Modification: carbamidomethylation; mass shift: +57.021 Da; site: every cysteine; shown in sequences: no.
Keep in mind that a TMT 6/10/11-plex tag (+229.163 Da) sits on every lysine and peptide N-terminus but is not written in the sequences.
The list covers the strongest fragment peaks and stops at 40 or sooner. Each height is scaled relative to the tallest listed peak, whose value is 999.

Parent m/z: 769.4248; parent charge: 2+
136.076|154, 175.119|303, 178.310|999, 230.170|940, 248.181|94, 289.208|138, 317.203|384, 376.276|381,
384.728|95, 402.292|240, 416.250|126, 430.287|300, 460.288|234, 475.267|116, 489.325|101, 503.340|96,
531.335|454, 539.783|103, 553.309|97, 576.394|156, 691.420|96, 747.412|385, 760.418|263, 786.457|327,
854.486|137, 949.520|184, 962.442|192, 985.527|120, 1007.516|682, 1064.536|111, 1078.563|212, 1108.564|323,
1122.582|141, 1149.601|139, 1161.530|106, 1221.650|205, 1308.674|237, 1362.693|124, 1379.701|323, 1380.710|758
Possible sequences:
- SITPSAYEATLR (prob. 99%)
Modified residues: only the fixed ones | Chemical formula: C65[13C]4H113N16[15N]O22 | Monoisotopic mass: 1536.8351 Da | Bond coverage: 8 of 11 | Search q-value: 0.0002 | Precursor neutral mass: 1536.835 Da | Order taken from the database: P4-A6, T10-L11
Annotation: 136.076: Imm-Y, 175.119: y1, 230.170: cleaved tag, 289.208: a1, 317.203: b1, 402.292: a2, 430.287: b2, 460.288: y4, 503.340: a3, 531.335: b3, 760.418: precursor-H2O++, 786.457: b6, 949.520: b7, 1007.516: y9, 1078.563: b8, 1108.564: y10, 1149.601: b9, 1221.650: y11

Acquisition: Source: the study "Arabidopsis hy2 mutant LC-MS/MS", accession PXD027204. Sampled organism(s): Arabidopsis thaliana. Conditions of this sample: strain: Col-4; material: seedlings; genotype: wild type; medium: half-strength Murashige and Skoog, 1% sucrose, agar; fraction: 5. Proteolysis: trypsin. Spectra were recorded on Orbitrap Fusion Lumos using HCD fragmentation.